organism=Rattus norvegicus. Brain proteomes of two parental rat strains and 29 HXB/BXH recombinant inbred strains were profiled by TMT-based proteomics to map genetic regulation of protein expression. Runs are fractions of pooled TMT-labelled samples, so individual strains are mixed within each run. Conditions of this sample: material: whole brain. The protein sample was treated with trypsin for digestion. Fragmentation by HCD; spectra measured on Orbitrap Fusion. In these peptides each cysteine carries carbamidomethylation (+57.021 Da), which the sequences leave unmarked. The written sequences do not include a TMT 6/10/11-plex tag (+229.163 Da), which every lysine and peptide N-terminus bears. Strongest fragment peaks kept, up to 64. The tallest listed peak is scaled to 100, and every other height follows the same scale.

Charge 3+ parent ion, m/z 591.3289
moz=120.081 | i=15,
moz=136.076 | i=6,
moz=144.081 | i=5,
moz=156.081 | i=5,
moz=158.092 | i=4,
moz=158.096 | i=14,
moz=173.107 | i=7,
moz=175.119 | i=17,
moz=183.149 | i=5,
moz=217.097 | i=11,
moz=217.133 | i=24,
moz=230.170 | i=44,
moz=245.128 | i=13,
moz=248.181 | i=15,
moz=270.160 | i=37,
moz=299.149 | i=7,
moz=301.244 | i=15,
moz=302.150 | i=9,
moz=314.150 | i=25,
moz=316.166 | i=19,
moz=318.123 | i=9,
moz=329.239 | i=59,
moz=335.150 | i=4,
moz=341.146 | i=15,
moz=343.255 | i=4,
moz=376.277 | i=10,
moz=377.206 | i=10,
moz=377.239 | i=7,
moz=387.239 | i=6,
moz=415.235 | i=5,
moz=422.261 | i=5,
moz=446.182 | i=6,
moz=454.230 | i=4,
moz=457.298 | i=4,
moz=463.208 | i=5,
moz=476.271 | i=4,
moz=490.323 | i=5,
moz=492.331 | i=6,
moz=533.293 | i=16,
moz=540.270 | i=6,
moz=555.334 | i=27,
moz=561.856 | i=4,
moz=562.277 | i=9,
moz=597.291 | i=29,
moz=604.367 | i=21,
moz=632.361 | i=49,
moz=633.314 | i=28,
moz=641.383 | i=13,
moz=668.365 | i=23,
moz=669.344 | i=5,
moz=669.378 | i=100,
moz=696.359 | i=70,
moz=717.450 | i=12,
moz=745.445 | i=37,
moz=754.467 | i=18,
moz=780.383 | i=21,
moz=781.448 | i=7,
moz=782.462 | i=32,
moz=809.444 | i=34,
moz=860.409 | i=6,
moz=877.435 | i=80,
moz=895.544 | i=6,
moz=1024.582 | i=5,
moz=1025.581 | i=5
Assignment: VPENLLPFAVQCR
Probability correct: 99%
Competing matches: none in contention
Mods: only the fixed ones
Matched intensity: 50%
Bonds covered: 11 of 12
Protein: Ubiquitin conjugation factor E4 A (Ube4a, Q6P7A2)
Residues the ladder does not order: P2-E3
Peaks accounted for: 120.081 imm. F, 158.092 y1-NH3, 175.119 y1, 230.170 intact tag, 301.244 a1, 316.166 int. PFA, 318.123 y2-NH3, 329.239 b1, 335.150 y2, 341.146 int. PEN, 415.235 int. PFAV, 446.182 y3-NH3, 454.230 int. PENL, 463.208 y3, 555.334 b3, 562.277 y4, 633.314 y5, 641.383 a4, 669.378 b4, 754.467 a5, 780.383 y6, 782.462 b5, 860.409 y7-NH3, 877.435 y7, 895.544 b6